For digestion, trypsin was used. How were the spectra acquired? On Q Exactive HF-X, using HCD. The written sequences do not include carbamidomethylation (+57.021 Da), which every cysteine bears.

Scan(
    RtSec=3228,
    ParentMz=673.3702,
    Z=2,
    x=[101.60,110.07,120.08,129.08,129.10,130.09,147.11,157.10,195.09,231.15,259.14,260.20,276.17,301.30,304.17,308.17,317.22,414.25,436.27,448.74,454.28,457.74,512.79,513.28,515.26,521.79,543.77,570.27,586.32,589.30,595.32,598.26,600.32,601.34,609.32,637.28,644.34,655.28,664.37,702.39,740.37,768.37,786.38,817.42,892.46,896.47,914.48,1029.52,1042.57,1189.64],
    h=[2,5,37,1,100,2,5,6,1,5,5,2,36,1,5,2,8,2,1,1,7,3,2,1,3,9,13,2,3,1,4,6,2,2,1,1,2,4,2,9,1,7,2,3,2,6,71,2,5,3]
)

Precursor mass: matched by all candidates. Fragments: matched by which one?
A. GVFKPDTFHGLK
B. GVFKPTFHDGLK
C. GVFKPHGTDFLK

Answer: A
b and y ions with a match: 21 for A, 16 for B and 13 for C.

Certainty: 99%
Peaks accounted for: a(2) (129.10), y(8) (914.48), immonium F (120.08), a(3) (276.17), b(10) 2+ (543.77), y(9) 2+ (521.79), y(6) (702.39), y(3) (317.22), y(4) (454.28), y(8)-H2O (896.47), b(2) (157.10), int. PDTFH (598.26), immonium H (110.07), y(9) (1042.57), b(3) (304.17), y(1) (147.11), int. PDTFHG (655.28), y(10) 2+ (595.32), y(8) 2+ (457.74), y(10) (1189.64), b(9) 2+ (515.26), y(10)-H2O 2+ (586.32), y(7) (817.42), y(2) (260.20), b(4)-H2O (414.25), b(11) 2+ (600.32), parent-H2O 2+ (664.37), y(1)-NH3 (130.09), b(6) (644.34), b(8) (892.46), b(9) (1029.52), y(5) (601.34), int. HGL (308.17), y(9)-H2O 2+ (512.79), y(8)-H2O 2+ (448.74), int. HG (195.09), y(4)-H2O (436.27), y(9)-NH3 2+ (513.28)